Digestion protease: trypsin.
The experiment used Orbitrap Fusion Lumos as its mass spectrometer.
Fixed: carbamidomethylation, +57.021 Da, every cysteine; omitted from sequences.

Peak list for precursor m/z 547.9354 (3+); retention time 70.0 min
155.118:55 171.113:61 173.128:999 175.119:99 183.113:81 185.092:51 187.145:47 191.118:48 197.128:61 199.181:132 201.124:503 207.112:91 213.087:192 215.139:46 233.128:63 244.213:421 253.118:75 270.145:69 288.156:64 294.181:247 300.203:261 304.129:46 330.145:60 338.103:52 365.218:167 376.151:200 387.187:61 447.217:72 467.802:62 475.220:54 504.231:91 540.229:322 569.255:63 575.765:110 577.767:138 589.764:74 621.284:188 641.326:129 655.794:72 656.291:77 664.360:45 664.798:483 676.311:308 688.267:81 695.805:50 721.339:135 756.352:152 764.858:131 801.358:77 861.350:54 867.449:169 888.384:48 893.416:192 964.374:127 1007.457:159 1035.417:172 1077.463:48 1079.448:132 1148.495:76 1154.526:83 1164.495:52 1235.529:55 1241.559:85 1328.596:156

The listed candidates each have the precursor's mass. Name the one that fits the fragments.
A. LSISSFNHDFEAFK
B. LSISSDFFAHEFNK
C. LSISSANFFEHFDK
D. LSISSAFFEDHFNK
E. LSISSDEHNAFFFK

LSISSFNHDFEAFK, listed as A. Matches (b and y ions) = 17 for A, 9 for B, 9 for C, 9 for D and 10 for E.

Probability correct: 0.99
Fragment assignments: 294.181 = y2+, 365.218 = y3+, 183.113 = y3++, 641.326 = y5+, 756.352 = y6+, 893.416 = y7+, 1007.457 = y8+, 504.231 = y8++, 1154.526 = y9+, 577.767 = y9++, 1241.559 = y10+, 621.284 = y10++, 1328.596 = y11+, 664.798 = y11++, 721.339 = y12++, 764.858 = y13++, 201.124 = b2+, 569.255 = y9-NH3++, 655.794 = y11-H2O++, 656.291 = y11-NH3++, 173.128 = a2+, 270.145 = int SIS-H2O, 288.156 = int SIS